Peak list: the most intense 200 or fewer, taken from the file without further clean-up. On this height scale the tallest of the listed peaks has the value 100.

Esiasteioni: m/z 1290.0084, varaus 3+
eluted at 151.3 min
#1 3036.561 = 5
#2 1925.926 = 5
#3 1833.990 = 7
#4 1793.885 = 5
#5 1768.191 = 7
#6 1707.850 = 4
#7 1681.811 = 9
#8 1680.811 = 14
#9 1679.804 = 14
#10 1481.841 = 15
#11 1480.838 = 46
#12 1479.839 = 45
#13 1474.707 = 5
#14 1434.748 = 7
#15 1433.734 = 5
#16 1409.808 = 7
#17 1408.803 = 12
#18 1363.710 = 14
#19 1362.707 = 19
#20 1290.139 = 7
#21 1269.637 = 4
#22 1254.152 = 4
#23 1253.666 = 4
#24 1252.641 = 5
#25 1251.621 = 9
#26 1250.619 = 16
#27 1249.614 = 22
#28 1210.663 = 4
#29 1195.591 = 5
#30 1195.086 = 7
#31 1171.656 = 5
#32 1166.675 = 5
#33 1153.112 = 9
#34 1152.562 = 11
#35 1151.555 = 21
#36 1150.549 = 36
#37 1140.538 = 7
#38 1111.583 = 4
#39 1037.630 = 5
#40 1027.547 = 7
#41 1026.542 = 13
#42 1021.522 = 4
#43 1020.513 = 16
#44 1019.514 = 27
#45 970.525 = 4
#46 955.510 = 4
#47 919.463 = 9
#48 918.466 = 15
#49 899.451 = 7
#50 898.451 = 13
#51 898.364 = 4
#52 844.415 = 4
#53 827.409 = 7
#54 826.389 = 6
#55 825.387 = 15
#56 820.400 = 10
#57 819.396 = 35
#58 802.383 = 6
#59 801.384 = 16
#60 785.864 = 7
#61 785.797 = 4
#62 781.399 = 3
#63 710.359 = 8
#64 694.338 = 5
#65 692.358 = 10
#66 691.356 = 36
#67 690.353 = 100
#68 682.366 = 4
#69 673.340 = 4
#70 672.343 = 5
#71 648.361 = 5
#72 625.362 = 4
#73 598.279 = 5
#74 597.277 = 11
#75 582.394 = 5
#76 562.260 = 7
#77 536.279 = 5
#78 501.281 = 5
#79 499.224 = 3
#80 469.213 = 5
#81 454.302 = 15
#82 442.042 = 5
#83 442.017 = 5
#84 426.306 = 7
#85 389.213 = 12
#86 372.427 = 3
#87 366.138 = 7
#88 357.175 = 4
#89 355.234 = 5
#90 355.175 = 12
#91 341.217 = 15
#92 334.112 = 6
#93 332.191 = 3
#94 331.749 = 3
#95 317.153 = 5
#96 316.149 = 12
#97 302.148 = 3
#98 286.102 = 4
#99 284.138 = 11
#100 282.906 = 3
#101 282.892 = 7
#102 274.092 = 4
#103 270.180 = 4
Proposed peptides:
* VGLAIKPGTTVEELAPWANQIDMALVMTVEPGFGGQK	99%
PTMs: none | Elemental formula: C174H279N43O52S2 | Share of listed intensity explained: 73% | Cleavages seen: 22 of 36 | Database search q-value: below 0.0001 | From protein: Ribulose-phosphate 3-epimerase (RPEL1, A0A671WDW9) | Observed mass: 3867.003 Da
Identified fragments: 332.191 y3, 389.213 y4, 536.279 y5, 690.353 y7, 819.396 y8, 918.466 y9, 1019.514 y10, 1150.549 y11, 1249.614 y12, 1362.707 y13, 1433.734 y14, 1679.804 y16, 1195.086 y22 2+, 1707.850 y32 2+, 270.180 b3, 341.217 b4, 454.302 b5, 582.394 b6, 1037.630 b11, 1166.675 b12, 648.361 b13 2+, 1408.803 b14, 1479.839 b15, 1833.990 b18, 1253.666 b24 2+, 801.384 y8-H2O, 426.306 a5, 284.138 internal-PW, 302.148 internal-PGF, 355.175 internal-APW, 355.234 internal-GLAI, 357.175 internal-QID, 597.277 internal-PWANQ, 710.359 internal-PWANQI, 598.279 internal-PWANQ isotope, 691.356 y7 isotope, 692.358 y7 2nd isotope, 802.383 y8-H2O isotope, 820.400 y8 isotope, 919.463 y9 isotope, 1020.513 y10 isotope, 1021.522 y10 2nd isotope, 1151.555 y11 isotope, 1152.562 y11 2nd isotope, 1195.591 y22 2+ isotope, 1250.619 y12 isotope, 1251.621 y12 2nd isotope, 1363.710 y13 isotope, 1409.808 b14 isotope, 1434.748 y14 isotope, 1480.838 b15 isotope, 1481.841 b15 2nd isotope, 1680.811 y16 isotope, 1681.811 y16 2nd isotope

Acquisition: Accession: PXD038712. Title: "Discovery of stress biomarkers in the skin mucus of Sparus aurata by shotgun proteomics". Taxon: Sparus aurata. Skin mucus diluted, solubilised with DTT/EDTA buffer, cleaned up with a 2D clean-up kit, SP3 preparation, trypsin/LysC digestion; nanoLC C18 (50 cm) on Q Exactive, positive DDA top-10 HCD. Sample conditions: material: skin mucus; treatment: hypoxia. Digestion was done with trypsin. The mass spectrometer used for acquisition was Q Exactive.